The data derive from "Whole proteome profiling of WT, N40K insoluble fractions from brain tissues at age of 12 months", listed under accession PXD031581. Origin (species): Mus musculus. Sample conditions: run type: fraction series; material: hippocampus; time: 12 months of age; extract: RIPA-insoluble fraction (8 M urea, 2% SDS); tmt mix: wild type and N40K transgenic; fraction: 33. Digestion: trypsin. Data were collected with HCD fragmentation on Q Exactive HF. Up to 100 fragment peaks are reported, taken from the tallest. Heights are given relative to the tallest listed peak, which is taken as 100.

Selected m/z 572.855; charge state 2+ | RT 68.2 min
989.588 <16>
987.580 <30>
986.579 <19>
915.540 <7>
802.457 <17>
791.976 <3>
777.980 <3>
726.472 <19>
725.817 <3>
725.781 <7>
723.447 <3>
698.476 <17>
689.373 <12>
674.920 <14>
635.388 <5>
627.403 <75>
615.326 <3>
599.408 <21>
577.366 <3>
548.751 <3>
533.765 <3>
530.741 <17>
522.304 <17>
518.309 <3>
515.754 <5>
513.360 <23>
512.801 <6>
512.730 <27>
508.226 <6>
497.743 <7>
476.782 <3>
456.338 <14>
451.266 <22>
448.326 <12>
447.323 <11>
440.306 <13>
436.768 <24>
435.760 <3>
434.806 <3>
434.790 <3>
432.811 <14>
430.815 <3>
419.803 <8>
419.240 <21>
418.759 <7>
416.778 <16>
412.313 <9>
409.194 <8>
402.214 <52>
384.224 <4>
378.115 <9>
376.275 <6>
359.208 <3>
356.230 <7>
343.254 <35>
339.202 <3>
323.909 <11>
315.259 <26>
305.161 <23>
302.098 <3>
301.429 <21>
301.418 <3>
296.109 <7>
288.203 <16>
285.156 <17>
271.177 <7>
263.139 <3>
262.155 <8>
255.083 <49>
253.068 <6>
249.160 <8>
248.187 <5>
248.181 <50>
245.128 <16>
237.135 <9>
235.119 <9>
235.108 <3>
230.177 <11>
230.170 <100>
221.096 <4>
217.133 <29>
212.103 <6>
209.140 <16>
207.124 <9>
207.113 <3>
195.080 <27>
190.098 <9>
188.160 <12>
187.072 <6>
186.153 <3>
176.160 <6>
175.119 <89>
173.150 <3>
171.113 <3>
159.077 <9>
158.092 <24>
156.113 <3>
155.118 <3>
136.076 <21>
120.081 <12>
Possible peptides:
  (tmt)-LLGNVPFR [confident]
PTMs: a TMT 6/10/11-plex tag on the N-terminus | Elemental formula: C51[13C]4H90N13[15N]O12 | Monoisotopic mass: 1143.6967 Da | Backbone bonds with an ion: 6 of 7 | Species: Mus musculus | Measured neutral mass: 1143.695 Da | Residues whose order the peaks leave open: P6-F7
What each peak is: whole tag (230.170); y1 (175.119); b4 (627.403); y3-NH3 (402.214); b1 (343.254); a1 (315.259); y1-NH3 (158.092); b3 (513.360); y2-NH3 (305.161); y3 (419.240); a4 (599.408); b5 (726.472); LGN internal (285.156); a5 (698.476); y7 (802.457); b2 (456.338); y6 (689.373); immonium F (120.081); LGNV internal (384.224); y4 (518.309); y5-NH3 (615.326)